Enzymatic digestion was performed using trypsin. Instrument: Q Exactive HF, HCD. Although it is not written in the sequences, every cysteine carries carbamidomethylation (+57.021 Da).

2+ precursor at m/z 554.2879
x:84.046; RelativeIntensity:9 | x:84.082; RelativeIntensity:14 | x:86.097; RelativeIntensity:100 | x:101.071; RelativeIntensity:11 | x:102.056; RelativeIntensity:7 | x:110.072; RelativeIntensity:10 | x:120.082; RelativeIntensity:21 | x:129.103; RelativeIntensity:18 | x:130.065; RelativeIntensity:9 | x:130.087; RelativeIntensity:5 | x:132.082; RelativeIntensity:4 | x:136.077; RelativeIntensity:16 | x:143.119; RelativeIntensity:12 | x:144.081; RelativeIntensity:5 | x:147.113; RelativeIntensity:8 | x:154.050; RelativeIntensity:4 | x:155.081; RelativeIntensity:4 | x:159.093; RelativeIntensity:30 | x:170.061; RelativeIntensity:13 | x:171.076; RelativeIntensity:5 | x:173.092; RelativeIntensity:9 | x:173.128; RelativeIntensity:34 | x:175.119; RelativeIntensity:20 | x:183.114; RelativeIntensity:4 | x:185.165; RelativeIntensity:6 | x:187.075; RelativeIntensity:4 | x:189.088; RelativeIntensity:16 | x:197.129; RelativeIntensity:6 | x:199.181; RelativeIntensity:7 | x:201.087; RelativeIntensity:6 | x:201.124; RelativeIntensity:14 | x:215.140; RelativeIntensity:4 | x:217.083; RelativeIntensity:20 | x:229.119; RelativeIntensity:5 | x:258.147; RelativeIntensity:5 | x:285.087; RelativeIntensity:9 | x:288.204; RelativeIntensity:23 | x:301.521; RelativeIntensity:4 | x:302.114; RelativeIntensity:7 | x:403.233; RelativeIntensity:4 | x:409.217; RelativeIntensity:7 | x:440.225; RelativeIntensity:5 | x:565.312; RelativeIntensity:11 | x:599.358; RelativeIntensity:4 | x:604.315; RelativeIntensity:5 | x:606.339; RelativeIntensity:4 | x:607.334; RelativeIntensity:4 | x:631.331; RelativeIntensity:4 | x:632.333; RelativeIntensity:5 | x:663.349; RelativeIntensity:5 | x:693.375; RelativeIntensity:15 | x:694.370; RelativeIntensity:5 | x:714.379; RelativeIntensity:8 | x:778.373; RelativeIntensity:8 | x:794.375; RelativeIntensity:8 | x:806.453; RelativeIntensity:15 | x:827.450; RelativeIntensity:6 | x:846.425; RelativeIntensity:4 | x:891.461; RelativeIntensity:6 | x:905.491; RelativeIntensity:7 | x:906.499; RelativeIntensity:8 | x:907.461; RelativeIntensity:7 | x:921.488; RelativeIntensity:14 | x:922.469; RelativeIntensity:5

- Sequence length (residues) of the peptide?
  Peptide length = 8 residues.

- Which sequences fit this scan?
  WDIQK(+27.99)YAR (90%)

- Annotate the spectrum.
  Q-NH3 immonium = 84.046; L/I immonium = 86.097; Q immonium = 101.071; Y immonium = 136.077; W immonium = 159.093; y1 = 175.119; b2 = 302.114; y3 = 409.217; y4 = 565.312; y5 = 693.375; y6 = 806.453; y7 = 921.488

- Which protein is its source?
  Betaine--homocysteine S-methyltransferase 1 (BHMT, Q93088), residues 279 to 286; number of other genes with the same peptide: 1.

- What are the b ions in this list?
  b2.